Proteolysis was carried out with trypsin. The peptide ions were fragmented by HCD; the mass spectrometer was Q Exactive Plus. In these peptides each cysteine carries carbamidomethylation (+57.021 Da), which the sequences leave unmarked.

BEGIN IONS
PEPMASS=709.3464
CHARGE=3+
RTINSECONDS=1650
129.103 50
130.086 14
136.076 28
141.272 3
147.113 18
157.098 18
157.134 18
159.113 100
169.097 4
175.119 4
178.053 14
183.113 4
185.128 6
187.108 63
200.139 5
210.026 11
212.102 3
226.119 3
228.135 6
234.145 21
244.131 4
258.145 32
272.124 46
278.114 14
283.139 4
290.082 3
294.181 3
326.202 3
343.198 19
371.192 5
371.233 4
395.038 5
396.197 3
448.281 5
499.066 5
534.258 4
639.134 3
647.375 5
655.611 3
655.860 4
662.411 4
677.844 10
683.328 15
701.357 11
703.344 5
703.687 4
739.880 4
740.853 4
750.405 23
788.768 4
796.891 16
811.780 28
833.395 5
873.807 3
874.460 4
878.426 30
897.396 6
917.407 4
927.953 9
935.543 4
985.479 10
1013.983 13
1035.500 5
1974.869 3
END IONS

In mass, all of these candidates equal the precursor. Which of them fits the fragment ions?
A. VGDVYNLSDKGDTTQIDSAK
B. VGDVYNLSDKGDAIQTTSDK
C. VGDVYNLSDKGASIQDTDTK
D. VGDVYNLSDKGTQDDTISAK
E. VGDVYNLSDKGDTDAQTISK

The answer is E.

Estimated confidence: confident
Assignments: y1 +K (147.113), y2 +S (234.145), y4 +TI (448.281), y6 +AQ (647.375), y10 (1035.500), y13(2+) +SDK (683.328), y14(2+) +L (739.880), y15(2+) +N (796.891), y16(2+) +Y (878.426), y17(2+) +V (927.953), y18(2+) +D (985.479), y19(2+) +G (1013.983), b2 +VG (157.098), b3 +D (272.124), b4 +V (371.192), b5 +Y (534.258), y1-NH3 (130.086), a2 (129.103), a3 (244.131), a4 (343.198), precursor-H2O(3+) (703.344), internal NL-CO (200.139), internal NL (228.135), internal YN (278.114), Imm-Y (136.076)